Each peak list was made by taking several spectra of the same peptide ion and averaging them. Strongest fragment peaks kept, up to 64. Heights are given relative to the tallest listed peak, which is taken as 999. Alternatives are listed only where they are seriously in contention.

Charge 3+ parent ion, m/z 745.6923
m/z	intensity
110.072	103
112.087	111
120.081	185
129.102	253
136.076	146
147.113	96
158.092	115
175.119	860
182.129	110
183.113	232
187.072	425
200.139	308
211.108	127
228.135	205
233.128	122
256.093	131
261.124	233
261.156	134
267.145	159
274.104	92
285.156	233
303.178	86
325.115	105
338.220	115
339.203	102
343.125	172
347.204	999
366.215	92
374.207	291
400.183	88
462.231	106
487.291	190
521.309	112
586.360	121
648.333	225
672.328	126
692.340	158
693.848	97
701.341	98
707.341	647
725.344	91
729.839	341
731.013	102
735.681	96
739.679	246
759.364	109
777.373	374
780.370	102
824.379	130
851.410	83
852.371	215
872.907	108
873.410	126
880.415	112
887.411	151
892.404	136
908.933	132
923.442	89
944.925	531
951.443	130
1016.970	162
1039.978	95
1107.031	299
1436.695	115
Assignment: DASSIAVGE[Carboxy]VISAVDESVDATR
Certainty: strong
Share of listed intensity explained: 39%
Backbone bonds with an ion: 10 of 21
Source protein: HTH-type transcriptional regulator IscR (iscR, P0AGK8)
Protein positions: 70-91
Order not shown by the fragments: S4-G8, E9-V14, S17-V18, A20-T21
Ions assigned:
110.072	103	?
112.087	111	imm R-NH3
120.081	185	?
129.102	253	?
136.076	146	?
147.113	96	?
158.092	115	y_1-NH3
175.119	860	y_1
182.129	110	?
183.113	232	?
187.072	425	b_2
200.139	308	?
211.108	127	?
228.135	205	int(AVG)
233.128	122	?
256.093	131	b_3-H2O
261.124	233	?
261.156	134	?
267.145	159	?
274.104	92	b_3
285.156	233	?
303.178	86	?
325.115	105	?
338.220	115	?
339.203	102	?
343.125	172	b_4-H2O
347.204	999	y_3
366.215	92	?
374.207	291	?
400.183	88	?
462.231	106	y_4
487.291	190	?
521.309	112	?
586.360	121	?
648.333	225	y_6
672.328	126	?
692.340	158	?
693.848	97	?
701.341	98	b_8
707.341	647	y_21+++
725.344	91	?
729.839	341	?
731.013	102	?
735.681	96	?
739.679	246	?
759.364	109	y_7-H2O
777.373	374	y_7
780.370	102	?
824.379	130	?
851.410	83	?
852.371	215	?
872.907	108	?
873.410	126	?
880.415	112	?
887.411	151	?
892.404	136	y_8
908.933	132	?
923.442	89	?
944.925	531	?
951.443	130	?
1016.970	162	?
1039.978	95	?
1107.031	299	?
1436.695	115	?

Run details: Sample origin: Escherichia coli. The spectra were recorded with HCD fragmentation.